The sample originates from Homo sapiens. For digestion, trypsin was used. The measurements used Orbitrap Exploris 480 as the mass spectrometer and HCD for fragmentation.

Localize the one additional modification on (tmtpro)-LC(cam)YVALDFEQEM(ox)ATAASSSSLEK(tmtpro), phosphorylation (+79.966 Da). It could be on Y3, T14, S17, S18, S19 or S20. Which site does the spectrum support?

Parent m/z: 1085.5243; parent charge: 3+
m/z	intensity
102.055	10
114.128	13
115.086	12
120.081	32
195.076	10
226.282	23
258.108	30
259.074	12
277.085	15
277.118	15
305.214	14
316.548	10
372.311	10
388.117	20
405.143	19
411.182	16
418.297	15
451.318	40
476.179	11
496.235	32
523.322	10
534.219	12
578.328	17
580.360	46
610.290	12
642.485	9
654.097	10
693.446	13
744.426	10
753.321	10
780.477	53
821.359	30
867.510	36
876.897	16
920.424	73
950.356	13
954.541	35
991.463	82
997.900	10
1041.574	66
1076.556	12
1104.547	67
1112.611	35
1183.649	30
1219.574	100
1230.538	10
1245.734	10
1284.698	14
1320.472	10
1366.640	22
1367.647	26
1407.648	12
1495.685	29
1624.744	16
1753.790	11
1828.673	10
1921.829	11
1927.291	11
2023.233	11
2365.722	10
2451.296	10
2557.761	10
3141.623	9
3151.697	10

ion(s): b5 at 991.463, b6 at 1104.547 and b7 at 1219.574 | fits: Y3 | does not fit: T14. Judged by b5 at 991.463, b6 at 1104.547 and b7 at 1219.574, the fit is to Y3 and not to S17. When tested against b5 at 991.463, b6 at 1104.547 and b7 at 1219.574, the placement at Y3 holds and the placement at S18 does not. The residue carrying it is Y3: (tmtpro)-LC(cam)Y(ph)VALDFEQEM(ox)ATAASSSSLEK(tmtpro).

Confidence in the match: 0.99
Labelled peaks:
E immonium: 102.055
F immonium: 120.081
int EQ: 258.108
int EM(ox)-18: 259.074
int EM(ox): 277.085
int FE: 277.118
cleaved tag: 305.214
int QEM(ox): 405.143
b1: 418.297
y1: 451.318
int QEM(ox)A: 476.179
int FEQE: 534.219
b2: 578.328
y2: 580.360
y3: 693.446
y4: 780.477
b3: 821.359
y5: 867.510
b4: 920.424
y6: 954.541
b5: 991.463
y7: 1041.574
a6: 1076.556
b6: 1104.547
y8: 1112.611
y9: 1183.649
b7: 1219.574
y10: 1284.698
b8: 1366.640
b8+i: 1367.647
b9: 1495.685